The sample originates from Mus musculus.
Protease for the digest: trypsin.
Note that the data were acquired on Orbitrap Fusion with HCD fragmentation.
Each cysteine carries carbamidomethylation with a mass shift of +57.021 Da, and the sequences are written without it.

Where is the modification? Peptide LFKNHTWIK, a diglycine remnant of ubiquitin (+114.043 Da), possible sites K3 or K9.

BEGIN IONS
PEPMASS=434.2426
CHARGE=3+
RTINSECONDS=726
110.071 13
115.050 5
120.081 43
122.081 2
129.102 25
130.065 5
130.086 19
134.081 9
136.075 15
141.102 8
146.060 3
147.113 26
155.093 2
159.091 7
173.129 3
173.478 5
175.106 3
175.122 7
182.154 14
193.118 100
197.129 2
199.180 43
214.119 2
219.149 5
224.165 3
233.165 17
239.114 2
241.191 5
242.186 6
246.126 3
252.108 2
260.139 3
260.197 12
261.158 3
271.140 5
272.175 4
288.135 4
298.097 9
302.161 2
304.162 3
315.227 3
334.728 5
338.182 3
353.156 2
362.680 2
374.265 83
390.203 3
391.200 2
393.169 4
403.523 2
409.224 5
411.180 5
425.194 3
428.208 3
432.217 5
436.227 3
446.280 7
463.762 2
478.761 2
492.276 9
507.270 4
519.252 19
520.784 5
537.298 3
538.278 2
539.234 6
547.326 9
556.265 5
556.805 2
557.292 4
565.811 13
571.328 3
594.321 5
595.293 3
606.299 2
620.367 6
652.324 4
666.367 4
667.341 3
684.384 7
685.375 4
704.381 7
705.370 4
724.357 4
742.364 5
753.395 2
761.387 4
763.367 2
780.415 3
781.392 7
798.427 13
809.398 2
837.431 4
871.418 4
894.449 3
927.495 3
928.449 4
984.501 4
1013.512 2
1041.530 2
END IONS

It sits on K3: LFK(+114.04)NHTWIK. For y(1) at 147.113, y(2) at 260.197 and y(4) at 547.326, K3 gives a match and placement on K9 gives none.

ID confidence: 99%
Interpreted peaks: {"y(1)": 147.11, "y(2)": 260.20, "y(3)": 446.28, "y(4)": 547.33, "y(5)": 684.38, "y(6)": 798.43, "y(7)^2": 520.78, "y(8)^2": 594.32, "b(2)": 261.16, "b(7)": 1041.53, "y(1)-H2O": 129.10, "y(1)-NH3": 130.09, "y(2)-H2O": 242.19, "y(5)-H2O": 666.37, "y(6)-H2O": 780.42, "y(6)-NH3": 781.39, "y(6)-NH3^2": 391.20, "b(6)-H2O": 837.43, "a(2)": 233.17, "int. NHT": 353.16, "int. HTW": 425.19, "int. HTWI": 538.28, "int. NHTW": 539.23, "int. K(+114.04)NHT": 595.29, "Imm-H": 110.07, "Imm-F": 120.08, "Imm-W": 159.09}